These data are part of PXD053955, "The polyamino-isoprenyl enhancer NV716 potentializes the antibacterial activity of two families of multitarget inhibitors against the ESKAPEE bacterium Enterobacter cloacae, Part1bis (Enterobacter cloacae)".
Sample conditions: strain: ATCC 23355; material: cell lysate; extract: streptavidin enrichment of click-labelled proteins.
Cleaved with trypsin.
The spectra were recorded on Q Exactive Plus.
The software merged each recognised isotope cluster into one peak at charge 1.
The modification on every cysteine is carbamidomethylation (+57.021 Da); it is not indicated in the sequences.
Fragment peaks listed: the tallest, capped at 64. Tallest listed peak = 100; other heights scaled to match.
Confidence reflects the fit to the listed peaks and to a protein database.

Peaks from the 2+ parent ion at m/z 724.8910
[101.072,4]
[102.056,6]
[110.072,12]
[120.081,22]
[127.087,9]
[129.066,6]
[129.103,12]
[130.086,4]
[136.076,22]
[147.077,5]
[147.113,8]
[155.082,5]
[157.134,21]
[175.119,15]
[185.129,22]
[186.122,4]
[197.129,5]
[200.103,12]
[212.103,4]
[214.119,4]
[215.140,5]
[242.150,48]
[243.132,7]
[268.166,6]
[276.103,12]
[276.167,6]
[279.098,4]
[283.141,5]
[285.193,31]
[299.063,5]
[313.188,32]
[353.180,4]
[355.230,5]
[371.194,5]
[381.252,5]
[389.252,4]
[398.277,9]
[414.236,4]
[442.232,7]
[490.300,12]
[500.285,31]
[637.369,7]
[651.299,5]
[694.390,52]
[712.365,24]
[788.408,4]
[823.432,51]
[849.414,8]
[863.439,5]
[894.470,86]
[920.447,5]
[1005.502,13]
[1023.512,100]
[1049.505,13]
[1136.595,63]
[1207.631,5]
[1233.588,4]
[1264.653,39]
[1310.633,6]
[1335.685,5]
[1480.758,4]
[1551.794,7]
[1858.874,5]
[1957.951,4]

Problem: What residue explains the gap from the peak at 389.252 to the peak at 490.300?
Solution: The residue mass of threonine (T) is 101.048, which matches the gap of 101.048.

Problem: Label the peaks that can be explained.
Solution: {"y1 +R": 175.119, "y2 +T": 276.167, "y3 +L": 389.252, "y4 +T": 490.300, "y5 +F": 637.369, "y6 +G": 694.390, "y7 +E": 823.432, "y8 +A": 894.470, "y9 +E": 1023.512, "y10 +L": 1136.595, "y11 +A": 1207.631, "y12 +G": 1264.653, "y13 +A": 1335.685, "b2 +LA": 185.129, "b3 +G": 242.150, "b4 +A": 313.188, "y9-H2O": 1005.502, "a2": 157.134, "a4": 285.193, "int(AG-CO)": 101.072, "int(AG)": 129.066, "int(TL-H2O)": 197.129, "int(AGA)": 200.103, "int(TL)": 215.140, "int(LE)": 243.132, "int(GALE)": 371.194, "E immonium": 102.056, "F immonium": 120.081}

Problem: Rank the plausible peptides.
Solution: LAGALEAEGFTLTR
Conf.: 0.99

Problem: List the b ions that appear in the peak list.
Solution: b2, b3 and b4.